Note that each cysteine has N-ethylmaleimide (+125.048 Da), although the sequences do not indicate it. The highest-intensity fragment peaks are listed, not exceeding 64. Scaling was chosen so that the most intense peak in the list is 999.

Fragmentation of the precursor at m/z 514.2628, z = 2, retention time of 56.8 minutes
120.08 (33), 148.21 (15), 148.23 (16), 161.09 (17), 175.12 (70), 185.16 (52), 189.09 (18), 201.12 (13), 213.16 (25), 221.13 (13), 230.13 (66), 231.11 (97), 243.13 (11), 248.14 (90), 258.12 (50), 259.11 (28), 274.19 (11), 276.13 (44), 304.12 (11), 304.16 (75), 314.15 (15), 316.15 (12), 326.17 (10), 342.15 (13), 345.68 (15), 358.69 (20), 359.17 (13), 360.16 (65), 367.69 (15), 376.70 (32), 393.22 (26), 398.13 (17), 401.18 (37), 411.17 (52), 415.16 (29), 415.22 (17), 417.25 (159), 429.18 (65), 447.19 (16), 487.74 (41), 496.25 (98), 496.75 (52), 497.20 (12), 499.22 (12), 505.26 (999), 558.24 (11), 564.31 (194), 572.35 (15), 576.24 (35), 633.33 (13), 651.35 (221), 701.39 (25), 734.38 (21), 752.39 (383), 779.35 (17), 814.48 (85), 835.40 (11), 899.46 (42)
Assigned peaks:
- 175.12: y1 +R
- 304.16: y2 +E
- 417.25: y3 +L
- 564.31: y4 +F
- 651.35: y5 +S
- 326.17: y5(2+)
- 752.39: y6 +T
- 376.70: y6(2+)
- 899.46: y7 +F
- 276.13: b2 +QF
- 633.33: y5-18
- 734.38: y6-18
- 367.69: y6-18(2+)
- 258.12: b2-18
- 259.11: b2-17
- 359.17: b3-18
- 360.16: b3-17
- 447.19: b4-17
- 835.40: b7-18
- 248.14: a2
- 505.26: prec-18(2+)
- 161.09: int. TS-28
- 189.09: int. TS
- 243.13: int. LE
- 120.08: immonium F
Suggested sequence: QFTSFLER [0.99]
Calculated monoisotopic mass: 1026.5134 Da
Share of listed intensity explained: 72%
Cleavages seen: 7 of 7
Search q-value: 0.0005
Protein: Tyrosine--tRNA ligase (FGENESH: predicted gene_3.341, A0A0K3C8H5)
Organism: Rhodotorula toruloides

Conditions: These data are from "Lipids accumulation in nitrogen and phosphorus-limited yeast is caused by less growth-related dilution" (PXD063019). The study's record names Yarrowia lipolytica and Rhodotorula toruloides. The sample: strain: IFO0880; material: cells; method: label-free data-dependent acquisition, Orbitrap Fusion Lumos. Enzymatic digestion was performed using trypsin. Which fragmentation method? HCD.